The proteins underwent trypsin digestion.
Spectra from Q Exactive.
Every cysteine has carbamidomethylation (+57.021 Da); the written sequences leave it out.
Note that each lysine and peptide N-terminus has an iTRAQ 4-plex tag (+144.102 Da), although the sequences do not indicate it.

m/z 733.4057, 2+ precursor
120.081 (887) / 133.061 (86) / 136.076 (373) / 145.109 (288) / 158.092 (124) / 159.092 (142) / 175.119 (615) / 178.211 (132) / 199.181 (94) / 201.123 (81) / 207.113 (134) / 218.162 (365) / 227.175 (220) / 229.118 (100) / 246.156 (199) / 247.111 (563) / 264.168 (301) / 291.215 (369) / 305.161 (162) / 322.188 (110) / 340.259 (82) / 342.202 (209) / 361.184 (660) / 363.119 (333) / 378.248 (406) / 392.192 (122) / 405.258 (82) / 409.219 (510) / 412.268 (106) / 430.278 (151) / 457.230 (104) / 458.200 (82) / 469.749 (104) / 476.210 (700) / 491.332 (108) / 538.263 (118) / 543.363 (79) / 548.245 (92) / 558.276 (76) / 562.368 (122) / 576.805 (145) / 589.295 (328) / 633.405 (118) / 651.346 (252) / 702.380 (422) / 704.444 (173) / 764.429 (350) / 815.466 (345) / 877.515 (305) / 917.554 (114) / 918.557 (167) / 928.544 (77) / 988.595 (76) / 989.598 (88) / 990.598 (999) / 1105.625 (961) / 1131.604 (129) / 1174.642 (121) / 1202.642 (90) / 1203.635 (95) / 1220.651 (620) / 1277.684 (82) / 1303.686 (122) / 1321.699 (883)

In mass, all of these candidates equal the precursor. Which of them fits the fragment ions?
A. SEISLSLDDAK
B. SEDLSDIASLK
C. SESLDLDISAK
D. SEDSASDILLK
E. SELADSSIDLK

Option B: SEDLSDIASLK. Matches (b and y ions) = 3 for A, 9 for B, 4 for C, 5 for D and 3 for E.

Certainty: very likely, 95%
Peaks accounted for:
mz,ion
145.11,cleaved tag
291.22,y1
361.18,b2
458.20,b3-H2O
476.21,b3
491.33,y3
562.37,y4
589.30,b4
877.52,y7
990.60,y8
1105.63,y9